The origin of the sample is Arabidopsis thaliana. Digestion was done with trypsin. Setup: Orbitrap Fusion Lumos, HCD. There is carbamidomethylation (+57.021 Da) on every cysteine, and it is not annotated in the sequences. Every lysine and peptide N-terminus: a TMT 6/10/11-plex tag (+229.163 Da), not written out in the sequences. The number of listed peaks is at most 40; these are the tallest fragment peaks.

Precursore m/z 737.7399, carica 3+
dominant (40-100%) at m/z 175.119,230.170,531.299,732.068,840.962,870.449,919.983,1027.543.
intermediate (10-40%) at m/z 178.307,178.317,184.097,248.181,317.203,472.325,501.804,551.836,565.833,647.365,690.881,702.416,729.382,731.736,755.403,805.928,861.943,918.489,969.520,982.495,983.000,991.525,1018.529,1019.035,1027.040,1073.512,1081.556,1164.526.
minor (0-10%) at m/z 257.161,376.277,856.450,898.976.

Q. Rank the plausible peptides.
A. {"SVDKNQYSETEVVVR": 0.99}

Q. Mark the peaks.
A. 175.119 y1 +R, 472.325 y4 +VVV, 702.416 y6 +TE, 918.489 y8 +SE, 1081.556 y9 +Y, 840.962 y12^2 +KNQ, 317.203 b1 +S, 531.299 b3 +VD, 501.804 b5^2 +KN, 565.833 b6^2 +Q, 647.365 b7^2 +Y, 690.881 b8^2 +S, 755.403 b9^2 +E, 805.928 b10^2 +T, 870.449 b11^2 +E, 919.983 b12^2 +V, 969.520 b13^2 +V, 257.161 y2-NH3, 861.943 b11-NH3^2, 731.736 p-H2O^3, 732.068 p-NH3^3, 230.170 whole tag

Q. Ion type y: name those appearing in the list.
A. y1, y4, y6, y8, y9 and y12.

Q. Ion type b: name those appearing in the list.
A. b1, b3, b5, b6, b7, b8, b9, b10, b11, b12 and b13.

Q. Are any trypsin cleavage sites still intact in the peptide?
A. 1 altogether: after K4.